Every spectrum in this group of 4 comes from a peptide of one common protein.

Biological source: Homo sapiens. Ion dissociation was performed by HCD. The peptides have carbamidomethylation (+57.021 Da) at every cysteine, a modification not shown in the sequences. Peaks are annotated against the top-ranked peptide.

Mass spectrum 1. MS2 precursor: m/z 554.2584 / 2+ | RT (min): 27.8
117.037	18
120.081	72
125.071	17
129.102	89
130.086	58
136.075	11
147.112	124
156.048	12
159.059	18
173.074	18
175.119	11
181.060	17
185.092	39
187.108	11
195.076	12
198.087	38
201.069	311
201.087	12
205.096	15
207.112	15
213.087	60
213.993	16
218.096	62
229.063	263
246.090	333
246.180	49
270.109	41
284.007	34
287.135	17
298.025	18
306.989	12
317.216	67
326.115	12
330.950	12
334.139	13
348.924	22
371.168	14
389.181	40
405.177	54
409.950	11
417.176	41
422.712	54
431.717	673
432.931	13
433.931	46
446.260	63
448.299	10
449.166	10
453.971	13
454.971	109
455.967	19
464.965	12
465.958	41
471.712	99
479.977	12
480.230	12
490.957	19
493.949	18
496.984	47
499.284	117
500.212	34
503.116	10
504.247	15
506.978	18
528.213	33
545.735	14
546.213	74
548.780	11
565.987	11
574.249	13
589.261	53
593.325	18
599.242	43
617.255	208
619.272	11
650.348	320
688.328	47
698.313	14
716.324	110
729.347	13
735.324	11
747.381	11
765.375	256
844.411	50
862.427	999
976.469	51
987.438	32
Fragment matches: F immonium 120.08, y1-H2O 129.10, y1-NH3 130.09, y1 147.11, internal PD-CO 185.09, internal EA 201.09, internal GF 205.10, internal PD 213.09, a2 218.10, b2-NH3 229.06, b2 246.09, y2 246.18, internal PDG 270.11, y3 317.22, b3-NH3 326.12, internal GFE 334.14, internal GFEA 405.18, internal PDGF 417.18, y8-H2O²⁺ 422.71, y8²⁺ 431.72, y4 446.26, internal DGFE 449.17, y9-NH3²⁺ 480.23, internal PDGFE 546.21, y5 593.33, internal PDGFEA 617.26, y6 650.35, y7 765.38, y8-H2O 844.41, y8 862.43, y9 976.47
Hits:
  MNPDGFEAVK (99%)

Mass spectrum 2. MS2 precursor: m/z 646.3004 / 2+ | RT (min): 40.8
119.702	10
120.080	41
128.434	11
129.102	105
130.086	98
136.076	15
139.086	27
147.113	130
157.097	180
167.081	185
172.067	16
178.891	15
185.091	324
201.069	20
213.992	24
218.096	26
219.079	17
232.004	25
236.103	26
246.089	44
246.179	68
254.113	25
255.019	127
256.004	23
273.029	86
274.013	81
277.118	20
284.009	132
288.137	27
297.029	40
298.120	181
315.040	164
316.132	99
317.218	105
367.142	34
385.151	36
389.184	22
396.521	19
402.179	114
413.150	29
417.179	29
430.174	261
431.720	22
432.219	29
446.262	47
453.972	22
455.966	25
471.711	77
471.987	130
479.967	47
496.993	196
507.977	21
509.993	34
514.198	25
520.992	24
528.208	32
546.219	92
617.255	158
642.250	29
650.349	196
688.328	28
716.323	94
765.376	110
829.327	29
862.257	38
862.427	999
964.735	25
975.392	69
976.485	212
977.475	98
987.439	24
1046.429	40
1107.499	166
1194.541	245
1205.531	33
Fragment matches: F immonium 120.08, y1-H2O 129.10, y1-NH3 130.09, y1 147.11, a2 157.10, b2-H2O 167.08, b2 185.09, internal SM-H2O 201.07, internal MN-CO 218.10, internal SM 219.08, internal MN 246.09, y2 246.18, internal FE 277.12, a3 288.14, b3-H2O 298.12, b3 316.13, y3 317.22, a4 402.18, b4-NH3 413.15, internal PDGF 417.18, b4 430.17, y8²⁺ 431.72, y4 446.26, internal PDGFE 546.22, internal PDGFEA 617.26, b6 642.25, y6 650.35, y7 765.38, y8 862.43, b9 975.39, b10 1046.43, y10 1107.50, y11 1194.54
Hits:
  PSMNPDGFEAVK (99%)

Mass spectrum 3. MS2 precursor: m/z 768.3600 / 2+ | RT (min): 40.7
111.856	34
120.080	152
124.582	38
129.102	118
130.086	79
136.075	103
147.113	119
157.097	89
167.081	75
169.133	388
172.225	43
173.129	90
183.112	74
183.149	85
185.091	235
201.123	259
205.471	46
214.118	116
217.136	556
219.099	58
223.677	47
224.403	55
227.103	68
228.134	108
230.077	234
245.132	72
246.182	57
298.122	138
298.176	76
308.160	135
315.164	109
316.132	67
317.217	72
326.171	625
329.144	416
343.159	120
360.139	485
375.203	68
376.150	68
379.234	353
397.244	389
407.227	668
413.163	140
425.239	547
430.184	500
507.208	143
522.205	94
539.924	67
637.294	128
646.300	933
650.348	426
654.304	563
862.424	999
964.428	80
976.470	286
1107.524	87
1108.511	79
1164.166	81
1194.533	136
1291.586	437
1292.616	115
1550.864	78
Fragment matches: F immonium 120.08, y1-H2O 129.10, y1-NH3 130.09, y1 147.11, a2 217.14, b2 245.13, y2 246.18, internal MPS-H2O 298.12, internal MPS 316.13, y3 317.22, y12-H2O²⁺ 637.29, y12²⁺ 646.30, y6 650.35, y8 862.42, y9 976.47, y10 1107.52, y11 1194.53, y12 1291.59
Hits:
  IMPSMNPDGFEAVK (99%)

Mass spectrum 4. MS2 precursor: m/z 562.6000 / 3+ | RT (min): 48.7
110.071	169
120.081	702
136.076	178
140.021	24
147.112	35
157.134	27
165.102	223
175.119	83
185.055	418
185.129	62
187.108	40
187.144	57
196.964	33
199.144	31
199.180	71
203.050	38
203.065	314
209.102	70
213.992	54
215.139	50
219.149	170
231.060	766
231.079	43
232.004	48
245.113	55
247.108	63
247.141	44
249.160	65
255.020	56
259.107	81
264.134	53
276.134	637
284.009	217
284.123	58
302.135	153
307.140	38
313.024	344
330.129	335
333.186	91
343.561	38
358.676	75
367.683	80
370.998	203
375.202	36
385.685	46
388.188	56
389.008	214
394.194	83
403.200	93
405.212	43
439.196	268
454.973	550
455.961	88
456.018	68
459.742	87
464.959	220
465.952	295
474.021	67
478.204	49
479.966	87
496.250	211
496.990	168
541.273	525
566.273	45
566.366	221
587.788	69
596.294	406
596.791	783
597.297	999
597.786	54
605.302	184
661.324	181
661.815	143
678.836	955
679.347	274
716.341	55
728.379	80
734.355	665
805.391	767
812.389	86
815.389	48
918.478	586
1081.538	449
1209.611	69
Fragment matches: H immonium 110.07, F immonium 120.08, Y immonium 136.08, internal LA-CO 157.13, y1 175.12, internal LA 185.13, a2 203.07, internal AH 209.10, internal VF-CO 219.15, b2 231.06, internal VF 247.14, internal FQ 276.13, a3 302.14, b3 330.13, y3 333.19, y6-H2O²⁺ 358.68, y6²⁺ 367.68, internal VFQ 375.20, y7-H2O²⁺ 394.19, y7²⁺ 403.20, internal QYL 405.21, internal FQY 439.20, y8²⁺ 459.74, y4 496.25, y9²⁺ 541.27, y10-H2O²⁺ 596.29, y10-NH3²⁺ 596.79, y5 597.30, y10²⁺ 605.30, y11²⁺ 678.84, y6-H2O 716.34, y6 734.36, y7 805.39, y8 918.48, y9 1081.54
Hits:
  DDVFQYLAHTYASR (99%)

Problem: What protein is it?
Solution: Carboxypeptidase M (CPM, P14384).

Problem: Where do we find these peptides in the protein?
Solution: IMPSMNPDGFEAVK (121-134), PSMNPDGFEAVK (123-134), MNPDGFEAVK (125-134), DDVFQYLAHTYASR (219-232).

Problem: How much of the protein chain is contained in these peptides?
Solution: 6% of the sequence (28 out of 443 residues).